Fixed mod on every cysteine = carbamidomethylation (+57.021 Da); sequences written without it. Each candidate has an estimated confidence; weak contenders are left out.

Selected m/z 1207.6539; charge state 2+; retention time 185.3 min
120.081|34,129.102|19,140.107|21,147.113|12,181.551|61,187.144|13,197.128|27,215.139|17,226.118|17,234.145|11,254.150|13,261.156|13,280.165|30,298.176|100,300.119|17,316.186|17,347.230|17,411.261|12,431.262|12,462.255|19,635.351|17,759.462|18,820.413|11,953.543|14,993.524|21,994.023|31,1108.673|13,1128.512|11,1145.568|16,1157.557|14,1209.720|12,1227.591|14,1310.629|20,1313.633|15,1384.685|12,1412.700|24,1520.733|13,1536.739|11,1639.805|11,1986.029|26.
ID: LTTLPSDFCGLTHLVK[+56.0262]LDLSK
P(correct): 0.85
PTMs: propionylation on K16
Formula: C109H180N26O33S
Explained intensity: 54%
Source protein: Leucine-rich repeat-containing protein 59 (LRRC59, Q96AG4)
Species: Homo sapiens
Precursor neutral mass: 2413.293 Da
Order not shown by the fragments: L1-T2, P5-L11, H13-V15, K16-L17
Ions assigned:
* 120.081 = imm F
* 129.102 = y1-H2O
* 147.113 = y1
* 187.144 = a2
* 197.128 = b2-H2O
* 215.139 = b2
* 234.145 = y2
* 298.176 = b3-H2O
* 300.119 = PSD internal
* 316.186 = b3
* 347.230 = y3
* 411.261 = b4-H2O
* 462.255 = y4
* 759.462 = y6
* 993.524 = y17 2+
* 994.023 = y17 2+ isotope
* 1108.673 = y9
* 1209.720 = y10
* 1986.029 = y17

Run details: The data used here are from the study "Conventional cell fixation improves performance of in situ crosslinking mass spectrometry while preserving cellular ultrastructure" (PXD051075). Organisms in this study: Escherichia coli and Homo sapiens. Sample details: strain: A549; material: cells; treatment: 4% formaldehyde fixation; dose: 1 mM labeling reagent; time: 30 min labeling; medium: Ham's F-12K with 10% FBS. The peptides result from digestion with trypsin. Spectra from Orbitrap Eclipse, fragmentation method HCD.